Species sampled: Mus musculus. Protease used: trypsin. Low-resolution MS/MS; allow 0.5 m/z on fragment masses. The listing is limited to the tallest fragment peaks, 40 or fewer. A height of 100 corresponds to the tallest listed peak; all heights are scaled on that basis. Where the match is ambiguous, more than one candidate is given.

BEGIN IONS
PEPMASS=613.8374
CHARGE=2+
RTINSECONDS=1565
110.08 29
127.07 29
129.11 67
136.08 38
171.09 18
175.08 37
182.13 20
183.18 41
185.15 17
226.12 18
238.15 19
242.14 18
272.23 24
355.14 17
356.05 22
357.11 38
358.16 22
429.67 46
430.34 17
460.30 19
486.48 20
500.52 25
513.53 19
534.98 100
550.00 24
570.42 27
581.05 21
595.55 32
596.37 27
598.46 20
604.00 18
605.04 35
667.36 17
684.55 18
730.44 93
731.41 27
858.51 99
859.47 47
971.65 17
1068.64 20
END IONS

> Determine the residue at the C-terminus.
That is arginine (R).

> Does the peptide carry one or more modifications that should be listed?
Yes; carbamidomethylation on C6.

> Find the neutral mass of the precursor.
Take the m/z, subtract 1.00728, multiply what remains by 2, and you get 1225.660 Da.

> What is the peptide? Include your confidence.
* GTPIKC(+57.02)GQPIR (0.99)

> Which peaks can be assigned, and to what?
y1 175.08 | b3-H2O 238.15 | y7^2 429.67 | y8^2 486.48 | y4 513.53 | y9^2 534.98 | y5 570.42 | precursor-H2O^2 605.04 | y6 730.44 | y6+i 731.41 | y7 858.51 | y7+i 859.47 | y8 971.65 | y9 1068.64

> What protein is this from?
Stromal cell-derived factor 2 (Sdf2, Q9DCT5), residues 83 to 93.

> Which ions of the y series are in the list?
y1, y4, y5, y6, y7, y8 and y9.

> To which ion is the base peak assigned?
That peak, m/z 534.98, is y9^2: the last 9 residues (PIKCGQPIR), charge 2+.

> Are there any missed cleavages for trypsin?
The sequence shows 1: after K5.